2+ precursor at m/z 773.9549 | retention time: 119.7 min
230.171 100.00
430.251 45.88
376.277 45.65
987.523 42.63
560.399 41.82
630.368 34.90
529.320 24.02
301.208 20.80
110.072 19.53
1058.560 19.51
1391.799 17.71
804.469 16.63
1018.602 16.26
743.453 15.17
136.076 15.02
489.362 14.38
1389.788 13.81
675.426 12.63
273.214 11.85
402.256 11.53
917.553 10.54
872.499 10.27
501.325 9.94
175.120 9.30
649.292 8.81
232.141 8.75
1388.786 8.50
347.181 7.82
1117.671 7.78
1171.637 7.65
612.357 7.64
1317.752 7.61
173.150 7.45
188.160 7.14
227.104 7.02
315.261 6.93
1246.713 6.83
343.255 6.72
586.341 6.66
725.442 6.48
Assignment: (tmt)-AEVTIEDALK(tmt), 0.99
Modified residues: a TMT 6/10/11-plex tag on the N-terminus and a TMT 6/10/11-plex tag on K10
Molecular formula: C63[13C]8H121N13[15N]2O22
Intensity explained: 77%
Bonds covered: 9 of 9
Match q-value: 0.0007
Organism: Saccharomyces cerevisiae
Observed mass: 1545.895 Da
Residues whose order the peaks leave open: none
Peak assignments: 230.171 intact tag, 430.251 b2, 376.277 y1, 987.523 b7, 560.399 y3, 630.368 b4, 529.320 b3, 301.208 b1, 1058.560 b8, 804.469 y5, 1018.602 y7, 743.453 b5, 489.362 y2, 675.426 y4, 273.214 a1, 402.256 a2, 917.553 y6, 872.499 b6, 501.325 a3, 1117.671 y8, 1171.637 b9, 612.357 b4-H2O, 1246.713 y9, 725.442 b5-H2O

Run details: Biological source: Saccharomyces cerevisiae. Enzymatic digestion was performed using trypsin. MS instrument: Q Exactive.